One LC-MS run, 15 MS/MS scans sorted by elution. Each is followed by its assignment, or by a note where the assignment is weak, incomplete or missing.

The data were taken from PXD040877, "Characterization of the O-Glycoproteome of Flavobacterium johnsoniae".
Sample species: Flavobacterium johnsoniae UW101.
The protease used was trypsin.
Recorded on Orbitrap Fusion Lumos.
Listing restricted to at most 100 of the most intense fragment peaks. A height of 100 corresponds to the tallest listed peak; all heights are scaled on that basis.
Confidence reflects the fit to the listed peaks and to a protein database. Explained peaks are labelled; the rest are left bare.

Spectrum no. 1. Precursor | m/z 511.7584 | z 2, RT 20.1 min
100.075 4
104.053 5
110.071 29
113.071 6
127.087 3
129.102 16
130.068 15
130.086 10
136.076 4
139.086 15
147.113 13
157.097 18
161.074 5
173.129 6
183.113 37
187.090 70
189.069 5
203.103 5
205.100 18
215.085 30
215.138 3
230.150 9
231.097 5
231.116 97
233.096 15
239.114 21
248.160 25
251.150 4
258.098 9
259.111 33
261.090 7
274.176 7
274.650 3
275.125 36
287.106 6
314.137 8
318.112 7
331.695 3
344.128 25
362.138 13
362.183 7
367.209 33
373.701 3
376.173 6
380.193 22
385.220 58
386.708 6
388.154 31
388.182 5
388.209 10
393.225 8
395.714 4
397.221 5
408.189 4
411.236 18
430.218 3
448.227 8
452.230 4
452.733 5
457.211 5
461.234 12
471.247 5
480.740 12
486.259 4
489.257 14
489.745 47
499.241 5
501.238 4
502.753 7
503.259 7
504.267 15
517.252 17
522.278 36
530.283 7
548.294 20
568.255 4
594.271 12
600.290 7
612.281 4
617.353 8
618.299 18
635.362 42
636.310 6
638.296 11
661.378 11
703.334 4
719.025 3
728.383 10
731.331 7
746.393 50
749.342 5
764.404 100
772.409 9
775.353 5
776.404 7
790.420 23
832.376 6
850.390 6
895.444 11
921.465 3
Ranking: not identified
Observed mass: 1021.502 Da

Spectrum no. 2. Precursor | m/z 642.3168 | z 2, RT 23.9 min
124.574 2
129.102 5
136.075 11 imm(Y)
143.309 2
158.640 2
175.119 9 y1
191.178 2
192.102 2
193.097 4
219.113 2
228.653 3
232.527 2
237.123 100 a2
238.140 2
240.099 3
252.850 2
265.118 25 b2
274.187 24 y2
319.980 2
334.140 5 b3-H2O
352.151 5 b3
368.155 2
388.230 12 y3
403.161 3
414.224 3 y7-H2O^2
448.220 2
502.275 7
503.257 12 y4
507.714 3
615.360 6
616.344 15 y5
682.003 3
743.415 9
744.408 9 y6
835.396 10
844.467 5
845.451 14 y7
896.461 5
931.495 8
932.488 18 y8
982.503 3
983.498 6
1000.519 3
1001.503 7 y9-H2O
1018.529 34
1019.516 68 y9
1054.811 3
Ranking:
1. TYSSTQLN(deam)NVR (favoured, 70%)
2. TYSSTQLNN(deam)VR (outside chance, 15%)
3. TYSSTQ(deam)LNNVR (outside chance, 5%)
The fragments leave the site open.
Observed mass: 1282.619 Da

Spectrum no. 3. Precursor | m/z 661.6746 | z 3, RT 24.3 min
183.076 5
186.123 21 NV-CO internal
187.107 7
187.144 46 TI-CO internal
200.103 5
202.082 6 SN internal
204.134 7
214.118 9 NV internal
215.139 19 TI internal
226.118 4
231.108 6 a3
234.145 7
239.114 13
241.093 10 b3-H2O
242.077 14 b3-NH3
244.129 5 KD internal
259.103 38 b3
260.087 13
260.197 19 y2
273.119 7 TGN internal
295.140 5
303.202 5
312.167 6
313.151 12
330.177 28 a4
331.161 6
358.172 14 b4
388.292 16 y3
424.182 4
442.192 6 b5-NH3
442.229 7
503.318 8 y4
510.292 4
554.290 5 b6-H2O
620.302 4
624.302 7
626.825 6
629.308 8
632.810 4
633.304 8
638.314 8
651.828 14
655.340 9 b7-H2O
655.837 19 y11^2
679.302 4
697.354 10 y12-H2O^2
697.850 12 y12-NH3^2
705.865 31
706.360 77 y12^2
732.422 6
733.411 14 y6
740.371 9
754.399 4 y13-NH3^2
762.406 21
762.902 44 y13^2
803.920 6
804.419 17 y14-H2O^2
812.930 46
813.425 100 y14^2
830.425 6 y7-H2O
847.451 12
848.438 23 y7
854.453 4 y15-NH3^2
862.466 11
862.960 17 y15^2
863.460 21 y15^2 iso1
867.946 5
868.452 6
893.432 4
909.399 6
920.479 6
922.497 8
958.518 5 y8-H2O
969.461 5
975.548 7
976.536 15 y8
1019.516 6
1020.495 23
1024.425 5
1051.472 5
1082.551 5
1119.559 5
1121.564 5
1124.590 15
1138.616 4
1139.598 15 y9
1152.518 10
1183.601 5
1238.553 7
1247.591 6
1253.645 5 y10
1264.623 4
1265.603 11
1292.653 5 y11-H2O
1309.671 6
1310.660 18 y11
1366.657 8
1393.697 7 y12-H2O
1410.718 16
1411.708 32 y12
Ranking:
1. GSNVTITGNYKDTEN(deam)KLK (secure, 99%)
Precursor error: +3.2 ppm; Observed mass: 1982.002 Da; Order not shown by the fragments: G1-N3, T13-E14, L17-K18

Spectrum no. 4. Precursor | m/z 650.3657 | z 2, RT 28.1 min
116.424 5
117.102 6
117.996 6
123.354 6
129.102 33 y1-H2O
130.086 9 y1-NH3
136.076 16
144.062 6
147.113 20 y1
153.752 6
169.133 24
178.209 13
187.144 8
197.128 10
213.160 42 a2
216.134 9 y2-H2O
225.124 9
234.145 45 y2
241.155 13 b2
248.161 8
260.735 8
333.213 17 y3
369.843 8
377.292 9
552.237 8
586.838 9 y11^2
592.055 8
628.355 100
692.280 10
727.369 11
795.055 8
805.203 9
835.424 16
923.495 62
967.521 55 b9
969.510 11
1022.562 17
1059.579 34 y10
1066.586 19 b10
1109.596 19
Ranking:
1. (+26)-TIGSRPLTDVSK (uncertain, 40%)
2. other (uncertain, 60%)
Observed mass: 1298.717 Da

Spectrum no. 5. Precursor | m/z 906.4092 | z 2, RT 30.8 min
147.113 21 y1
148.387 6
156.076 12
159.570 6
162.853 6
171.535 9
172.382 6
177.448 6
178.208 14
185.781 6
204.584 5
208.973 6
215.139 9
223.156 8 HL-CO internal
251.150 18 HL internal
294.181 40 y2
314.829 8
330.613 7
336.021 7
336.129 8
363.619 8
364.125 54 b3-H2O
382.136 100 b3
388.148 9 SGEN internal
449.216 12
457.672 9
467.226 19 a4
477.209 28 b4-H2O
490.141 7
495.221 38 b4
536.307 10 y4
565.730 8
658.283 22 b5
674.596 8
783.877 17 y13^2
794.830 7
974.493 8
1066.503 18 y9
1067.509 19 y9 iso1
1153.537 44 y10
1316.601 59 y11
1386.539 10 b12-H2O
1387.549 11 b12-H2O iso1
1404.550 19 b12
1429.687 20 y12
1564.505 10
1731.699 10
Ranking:
1. EDHLYSGENTEEIFK at M+1 (secure, 99%)
Observed mass: 1810.804 Da (M+1 peak); Order not shown by the fragments: E1-D2, G7-E11

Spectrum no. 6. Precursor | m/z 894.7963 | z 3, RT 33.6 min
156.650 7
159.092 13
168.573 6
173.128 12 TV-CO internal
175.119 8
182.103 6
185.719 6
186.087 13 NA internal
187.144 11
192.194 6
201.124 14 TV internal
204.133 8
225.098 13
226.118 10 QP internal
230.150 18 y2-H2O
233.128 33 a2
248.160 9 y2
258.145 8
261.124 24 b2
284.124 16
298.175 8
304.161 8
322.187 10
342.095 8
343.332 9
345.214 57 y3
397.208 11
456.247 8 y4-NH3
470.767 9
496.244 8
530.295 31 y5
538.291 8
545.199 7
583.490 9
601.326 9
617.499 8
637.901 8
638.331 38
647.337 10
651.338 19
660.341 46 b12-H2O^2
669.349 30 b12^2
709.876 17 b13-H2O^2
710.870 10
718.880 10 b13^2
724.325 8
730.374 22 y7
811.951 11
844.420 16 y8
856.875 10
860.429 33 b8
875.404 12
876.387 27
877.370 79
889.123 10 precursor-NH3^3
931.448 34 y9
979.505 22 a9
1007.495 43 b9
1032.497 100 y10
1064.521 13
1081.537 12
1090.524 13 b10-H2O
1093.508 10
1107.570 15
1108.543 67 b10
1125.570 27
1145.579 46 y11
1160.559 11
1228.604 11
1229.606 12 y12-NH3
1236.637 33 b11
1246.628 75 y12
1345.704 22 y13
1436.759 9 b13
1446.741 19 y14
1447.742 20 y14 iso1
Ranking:
1. (+26)-YATDRVGAFTKTVTITSNAEGQPTK (favoured, 80%)
2. other (outside chance, 20%)
Observed mass: 2681.367 Da

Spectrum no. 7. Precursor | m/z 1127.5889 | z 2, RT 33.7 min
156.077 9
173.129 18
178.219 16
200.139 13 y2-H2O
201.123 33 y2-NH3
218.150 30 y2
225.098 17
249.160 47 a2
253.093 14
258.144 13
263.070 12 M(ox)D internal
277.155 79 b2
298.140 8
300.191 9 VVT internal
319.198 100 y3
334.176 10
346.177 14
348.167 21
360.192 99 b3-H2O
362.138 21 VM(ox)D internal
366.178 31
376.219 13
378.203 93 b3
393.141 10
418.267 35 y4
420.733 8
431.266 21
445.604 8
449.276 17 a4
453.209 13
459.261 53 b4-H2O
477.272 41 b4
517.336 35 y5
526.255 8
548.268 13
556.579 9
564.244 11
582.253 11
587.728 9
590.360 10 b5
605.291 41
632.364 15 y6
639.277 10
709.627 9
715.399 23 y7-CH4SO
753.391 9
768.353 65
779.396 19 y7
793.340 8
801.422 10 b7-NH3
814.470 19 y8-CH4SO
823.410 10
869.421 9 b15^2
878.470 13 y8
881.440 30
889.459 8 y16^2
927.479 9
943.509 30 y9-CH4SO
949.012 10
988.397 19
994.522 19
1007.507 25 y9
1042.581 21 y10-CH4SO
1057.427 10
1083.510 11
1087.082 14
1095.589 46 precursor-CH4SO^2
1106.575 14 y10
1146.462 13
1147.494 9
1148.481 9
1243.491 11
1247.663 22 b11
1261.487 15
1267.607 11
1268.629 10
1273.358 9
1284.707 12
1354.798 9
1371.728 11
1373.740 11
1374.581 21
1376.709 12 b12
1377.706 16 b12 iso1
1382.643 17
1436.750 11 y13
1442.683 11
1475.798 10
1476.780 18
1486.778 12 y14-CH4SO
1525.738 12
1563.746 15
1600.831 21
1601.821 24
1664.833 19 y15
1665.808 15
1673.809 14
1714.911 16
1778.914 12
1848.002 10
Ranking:
1. LYTVINNSN(deam)KVEVM(ox)DVVTAK (probable, 85%)
2. LYTVINN(deam)SNKVEVM(ox)DVVTAK (outside chance, 5%)
3. LYTVIN(deam)NSNKVEVM(ox)DVVTAK (outside chance, 5%)
The fragments leave the site open.
Precursor error: +3.1 ppm; Observed mass: 2253.163 Da; Order not shown by the fragments: L1-Y2, S8-K10, A19-K20

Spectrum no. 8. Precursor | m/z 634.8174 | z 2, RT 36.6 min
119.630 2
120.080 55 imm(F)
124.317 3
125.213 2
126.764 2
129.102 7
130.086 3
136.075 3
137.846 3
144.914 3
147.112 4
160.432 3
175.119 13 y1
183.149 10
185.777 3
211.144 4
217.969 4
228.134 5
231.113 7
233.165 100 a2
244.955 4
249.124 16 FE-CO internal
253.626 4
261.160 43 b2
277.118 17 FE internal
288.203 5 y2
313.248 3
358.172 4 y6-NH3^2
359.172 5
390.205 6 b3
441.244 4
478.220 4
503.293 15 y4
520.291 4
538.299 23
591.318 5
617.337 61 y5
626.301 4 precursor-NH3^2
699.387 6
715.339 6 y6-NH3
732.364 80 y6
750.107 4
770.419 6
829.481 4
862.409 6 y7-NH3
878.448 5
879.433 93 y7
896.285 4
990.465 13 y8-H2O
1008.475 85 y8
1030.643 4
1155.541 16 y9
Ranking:
1. LFEFN(deam)NSQIR (probable, 95%)
Precursor error: +0.4 ppm; Observed mass: 1267.620 Da; Order not shown by the fragments: S7-Q8

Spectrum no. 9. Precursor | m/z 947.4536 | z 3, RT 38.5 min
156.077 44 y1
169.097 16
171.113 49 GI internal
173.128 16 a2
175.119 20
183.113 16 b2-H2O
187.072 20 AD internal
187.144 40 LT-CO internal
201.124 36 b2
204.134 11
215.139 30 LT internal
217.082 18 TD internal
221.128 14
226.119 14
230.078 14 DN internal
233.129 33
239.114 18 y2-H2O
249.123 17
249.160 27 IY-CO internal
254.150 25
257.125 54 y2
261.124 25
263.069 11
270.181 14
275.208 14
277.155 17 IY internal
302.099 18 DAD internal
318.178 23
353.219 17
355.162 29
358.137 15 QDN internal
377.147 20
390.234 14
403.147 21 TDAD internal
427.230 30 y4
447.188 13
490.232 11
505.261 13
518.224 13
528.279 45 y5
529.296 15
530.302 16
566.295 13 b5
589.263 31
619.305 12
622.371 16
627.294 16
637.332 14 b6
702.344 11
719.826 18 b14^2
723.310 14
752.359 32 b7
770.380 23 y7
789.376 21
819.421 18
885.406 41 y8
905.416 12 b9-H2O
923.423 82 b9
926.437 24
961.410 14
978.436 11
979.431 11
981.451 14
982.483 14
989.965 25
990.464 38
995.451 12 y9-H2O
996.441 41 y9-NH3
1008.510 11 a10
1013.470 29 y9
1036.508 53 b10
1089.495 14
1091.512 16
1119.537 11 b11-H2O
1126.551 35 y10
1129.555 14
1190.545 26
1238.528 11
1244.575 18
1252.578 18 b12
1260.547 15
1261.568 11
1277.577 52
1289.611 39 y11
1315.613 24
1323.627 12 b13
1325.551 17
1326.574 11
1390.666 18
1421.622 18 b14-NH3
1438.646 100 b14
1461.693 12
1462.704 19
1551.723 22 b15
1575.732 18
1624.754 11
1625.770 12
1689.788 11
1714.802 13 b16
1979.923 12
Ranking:
1. ISIDHADGNLTDADIYLQDNQTGITH (secure, 99%)
Precursor error: +4.5 ppm; Observed mass: 2839.339 Da; Peptide ends: one end was not made by the enzyme; Order not shown by the fragments: I1-S2, I3-H5, G8-N9, T11-D12, N20-Q21, G23-I24

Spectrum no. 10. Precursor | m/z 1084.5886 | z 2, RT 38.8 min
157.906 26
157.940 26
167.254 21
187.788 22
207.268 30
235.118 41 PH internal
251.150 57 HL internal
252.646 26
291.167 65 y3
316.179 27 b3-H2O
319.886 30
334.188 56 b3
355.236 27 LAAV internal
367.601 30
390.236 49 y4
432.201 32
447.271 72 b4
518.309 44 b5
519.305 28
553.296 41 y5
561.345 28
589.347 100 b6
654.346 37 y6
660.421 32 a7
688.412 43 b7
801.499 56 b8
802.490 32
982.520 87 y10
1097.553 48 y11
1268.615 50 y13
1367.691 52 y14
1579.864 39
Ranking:
1. VPHLAAVLVGNN(deam)GASLTYVGSK (secure, 98%)
Precursor error: -0.5 ppm; Observed mass: 2167.163 Da; Order not shown by the fragments: V1-H3, G10-N11, G13-L16, G20-K22

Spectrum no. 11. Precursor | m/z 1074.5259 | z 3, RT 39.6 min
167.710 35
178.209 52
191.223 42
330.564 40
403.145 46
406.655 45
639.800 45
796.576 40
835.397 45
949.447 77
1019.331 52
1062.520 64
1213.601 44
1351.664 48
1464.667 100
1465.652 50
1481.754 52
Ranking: unassigned
Observed mass: 3220.556 Da

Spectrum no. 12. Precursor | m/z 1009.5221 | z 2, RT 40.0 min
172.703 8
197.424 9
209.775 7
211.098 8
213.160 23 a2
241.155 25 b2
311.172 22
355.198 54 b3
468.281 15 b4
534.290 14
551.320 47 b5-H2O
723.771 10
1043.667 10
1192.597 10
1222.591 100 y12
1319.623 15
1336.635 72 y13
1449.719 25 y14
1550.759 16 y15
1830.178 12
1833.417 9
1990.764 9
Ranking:
1. (+26)-TLNLTINPSTSSATETVSR (outside chance, 35%)
2. other (favoured, 65%)
Observed mass: 2017.030 Da

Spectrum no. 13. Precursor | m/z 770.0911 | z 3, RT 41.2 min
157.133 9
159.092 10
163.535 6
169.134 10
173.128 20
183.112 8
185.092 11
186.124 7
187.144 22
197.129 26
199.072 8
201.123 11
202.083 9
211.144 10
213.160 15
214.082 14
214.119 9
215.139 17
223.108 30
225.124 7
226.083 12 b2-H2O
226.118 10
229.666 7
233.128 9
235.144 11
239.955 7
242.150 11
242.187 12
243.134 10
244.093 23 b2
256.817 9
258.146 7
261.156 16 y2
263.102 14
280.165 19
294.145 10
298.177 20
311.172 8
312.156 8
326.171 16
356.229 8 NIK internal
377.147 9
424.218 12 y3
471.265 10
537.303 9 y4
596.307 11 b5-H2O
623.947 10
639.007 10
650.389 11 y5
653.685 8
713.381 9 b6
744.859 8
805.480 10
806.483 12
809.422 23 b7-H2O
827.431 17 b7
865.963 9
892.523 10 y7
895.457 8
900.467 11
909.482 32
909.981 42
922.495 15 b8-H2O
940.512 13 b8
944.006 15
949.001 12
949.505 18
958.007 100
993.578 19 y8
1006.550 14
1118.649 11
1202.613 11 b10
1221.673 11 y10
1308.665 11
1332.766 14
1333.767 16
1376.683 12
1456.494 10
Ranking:
1. ENIKEVNIFDITGK(cam)LIYNK (favoured, 75%)
2. other (outside chance, 25%)
Observed mass: 2307.251 Da

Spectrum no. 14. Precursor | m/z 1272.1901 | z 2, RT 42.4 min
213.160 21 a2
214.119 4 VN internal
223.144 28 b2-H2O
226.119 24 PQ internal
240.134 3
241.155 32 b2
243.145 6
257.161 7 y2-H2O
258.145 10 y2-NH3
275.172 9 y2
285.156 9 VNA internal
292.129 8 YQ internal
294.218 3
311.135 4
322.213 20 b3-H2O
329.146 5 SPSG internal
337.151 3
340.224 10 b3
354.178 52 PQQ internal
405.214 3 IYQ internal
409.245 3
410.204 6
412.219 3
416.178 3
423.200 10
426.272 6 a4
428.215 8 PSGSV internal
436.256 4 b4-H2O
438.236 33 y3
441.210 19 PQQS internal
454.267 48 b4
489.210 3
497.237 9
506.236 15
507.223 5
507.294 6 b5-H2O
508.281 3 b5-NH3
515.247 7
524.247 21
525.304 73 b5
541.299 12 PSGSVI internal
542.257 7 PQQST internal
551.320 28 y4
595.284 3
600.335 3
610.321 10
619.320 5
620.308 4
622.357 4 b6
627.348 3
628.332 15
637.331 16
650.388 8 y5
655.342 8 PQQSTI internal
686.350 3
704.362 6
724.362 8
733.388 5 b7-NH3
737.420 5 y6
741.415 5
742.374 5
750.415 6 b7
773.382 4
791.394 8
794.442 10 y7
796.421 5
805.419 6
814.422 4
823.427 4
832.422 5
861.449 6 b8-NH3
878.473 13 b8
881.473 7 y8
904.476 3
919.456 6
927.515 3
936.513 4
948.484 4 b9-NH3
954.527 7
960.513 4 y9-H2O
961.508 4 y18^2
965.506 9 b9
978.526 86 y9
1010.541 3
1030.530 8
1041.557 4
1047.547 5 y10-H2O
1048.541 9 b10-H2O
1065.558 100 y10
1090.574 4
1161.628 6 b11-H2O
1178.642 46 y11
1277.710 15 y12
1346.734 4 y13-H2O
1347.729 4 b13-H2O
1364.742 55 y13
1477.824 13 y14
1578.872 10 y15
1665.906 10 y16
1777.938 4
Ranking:
1. (+26)-ITVNAPQQSTISVISPSGSVIYQK (probable, 90%)
Precursor error: +0.5 ppm; Observed mass: 2542.366 Da; Order not shown by the fragments: I1-T2, Q23-K24

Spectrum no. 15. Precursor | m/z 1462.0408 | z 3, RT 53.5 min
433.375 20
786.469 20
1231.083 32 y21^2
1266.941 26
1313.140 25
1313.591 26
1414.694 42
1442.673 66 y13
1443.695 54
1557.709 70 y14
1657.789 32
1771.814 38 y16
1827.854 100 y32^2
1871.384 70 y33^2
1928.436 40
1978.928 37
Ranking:
1. ESIVTLSPSGFSTNNLIYKWDLFDVN(deam)GSNIFTSSEPEFK (uncertain, 60%)
2. other (uncertain, 40%)
Observed mass: 4383.101 Da